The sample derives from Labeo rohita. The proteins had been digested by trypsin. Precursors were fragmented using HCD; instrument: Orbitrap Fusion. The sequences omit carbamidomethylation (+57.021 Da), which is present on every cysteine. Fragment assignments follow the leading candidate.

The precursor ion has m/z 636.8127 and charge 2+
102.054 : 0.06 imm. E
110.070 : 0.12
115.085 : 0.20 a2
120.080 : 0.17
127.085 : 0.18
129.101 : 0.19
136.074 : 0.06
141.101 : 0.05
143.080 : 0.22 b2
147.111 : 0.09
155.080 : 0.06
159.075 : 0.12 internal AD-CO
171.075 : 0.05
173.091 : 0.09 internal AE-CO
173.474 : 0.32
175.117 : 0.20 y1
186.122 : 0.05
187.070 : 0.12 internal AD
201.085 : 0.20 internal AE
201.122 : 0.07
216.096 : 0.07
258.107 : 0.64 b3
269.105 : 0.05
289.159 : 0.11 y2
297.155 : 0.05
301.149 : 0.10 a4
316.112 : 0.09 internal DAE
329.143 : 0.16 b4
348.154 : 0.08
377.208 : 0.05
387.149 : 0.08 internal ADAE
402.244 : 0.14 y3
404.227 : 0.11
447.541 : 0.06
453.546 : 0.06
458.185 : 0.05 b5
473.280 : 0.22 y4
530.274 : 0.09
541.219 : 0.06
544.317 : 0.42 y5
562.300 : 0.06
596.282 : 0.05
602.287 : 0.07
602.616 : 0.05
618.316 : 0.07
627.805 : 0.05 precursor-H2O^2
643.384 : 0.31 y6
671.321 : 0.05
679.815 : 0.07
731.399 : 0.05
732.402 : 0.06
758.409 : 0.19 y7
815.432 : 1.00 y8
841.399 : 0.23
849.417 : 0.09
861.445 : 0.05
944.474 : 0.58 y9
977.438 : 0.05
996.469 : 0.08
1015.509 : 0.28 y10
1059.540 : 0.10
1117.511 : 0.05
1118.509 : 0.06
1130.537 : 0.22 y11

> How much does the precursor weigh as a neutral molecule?
It is 1271.611 Da, since (m/z − 1.00728) × 2 gives that value.

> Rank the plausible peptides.
AADAEGDVAALNR - confident, 99%